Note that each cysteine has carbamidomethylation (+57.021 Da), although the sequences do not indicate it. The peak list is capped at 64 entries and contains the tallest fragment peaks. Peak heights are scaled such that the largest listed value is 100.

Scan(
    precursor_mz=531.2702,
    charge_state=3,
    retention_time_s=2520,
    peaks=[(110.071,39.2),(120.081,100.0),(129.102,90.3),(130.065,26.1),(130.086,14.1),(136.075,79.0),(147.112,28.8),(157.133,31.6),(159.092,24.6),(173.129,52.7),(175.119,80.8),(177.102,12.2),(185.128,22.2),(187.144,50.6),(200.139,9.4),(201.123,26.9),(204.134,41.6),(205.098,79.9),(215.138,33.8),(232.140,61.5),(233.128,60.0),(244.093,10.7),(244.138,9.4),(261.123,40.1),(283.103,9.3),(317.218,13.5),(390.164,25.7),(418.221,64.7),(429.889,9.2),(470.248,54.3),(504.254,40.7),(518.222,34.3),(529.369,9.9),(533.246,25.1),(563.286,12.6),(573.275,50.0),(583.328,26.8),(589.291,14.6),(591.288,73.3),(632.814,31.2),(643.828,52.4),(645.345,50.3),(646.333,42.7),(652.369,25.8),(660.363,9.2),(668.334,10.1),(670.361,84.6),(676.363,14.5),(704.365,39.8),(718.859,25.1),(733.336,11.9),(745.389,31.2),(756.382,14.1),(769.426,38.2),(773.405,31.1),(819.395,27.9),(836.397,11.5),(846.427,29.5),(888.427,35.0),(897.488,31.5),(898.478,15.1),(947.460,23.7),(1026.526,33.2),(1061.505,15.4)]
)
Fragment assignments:
- y1, 175.119
- imm Y, 136.075
- b5, 591.288
- y3, 418.221
- y2, 232.140
- y5, 645.345
- b5-H2O, 573.275
- b4, 504.254
- b6, 704.365
- y7, 888.427
- y6, 773.405
- b7, 819.395
- imm W, 159.092
- b8, 947.460
- b9, 1061.505
- y6-NH3, 756.382
- b2, 244.138
Proposed peptide: RSPYSIDQNLWGR
Assignment confidence: 99%
Precursor error: -1.0 ppm
Explained intensity: 32%
Backbone bonds with an ion: 10 of 12
Neutral mass: 1590.789 Da
Another precursor seems to contribute: FGVPYEQVSLSAHR, 3+, precursor 530.61. Ions: b2 205.098, y4 470.248, y5 583.328, y6 670.361, y7 769.426, y8 897.488, y9 1026.526

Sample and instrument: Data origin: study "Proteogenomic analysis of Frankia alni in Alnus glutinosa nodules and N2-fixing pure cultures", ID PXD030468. Taxonomy: Frankia alni. Recorded for this sample: strain: ACN14a. Enzyme: trypsin. Source instrument: Q Exactive HF.